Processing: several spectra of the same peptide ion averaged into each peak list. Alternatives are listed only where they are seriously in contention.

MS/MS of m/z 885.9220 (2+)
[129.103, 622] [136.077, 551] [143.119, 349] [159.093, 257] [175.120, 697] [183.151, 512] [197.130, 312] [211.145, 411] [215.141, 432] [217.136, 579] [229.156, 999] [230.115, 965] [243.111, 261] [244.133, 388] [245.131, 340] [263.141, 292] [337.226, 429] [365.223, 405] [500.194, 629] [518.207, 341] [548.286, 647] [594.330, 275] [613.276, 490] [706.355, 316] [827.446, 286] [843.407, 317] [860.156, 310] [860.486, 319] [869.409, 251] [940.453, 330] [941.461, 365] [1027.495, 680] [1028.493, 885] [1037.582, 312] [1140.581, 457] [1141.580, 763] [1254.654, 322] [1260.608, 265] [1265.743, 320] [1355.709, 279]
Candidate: [Acetyl]-MN[Deamidated]QTLLSSFGTPFER
Conf.: 99%
Formula: C78H119N19O26S
Cleavages seen: 6 of 14
Protein match: 3,4-dihydroxy-2-butanone 4-phosphate synthase (ribB, P0A7J0)
Location: 1-15
Identified fragments: y1 at 175.120; y4 at 548.286; y6 at 706.355; y8 at 940.453; y9 at 1027.495; y10 at 1140.581; b5-H2O at 613.276; y8+i at 941.461

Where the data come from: Species: Escherichia coli. Note that fragmentation was by HCD.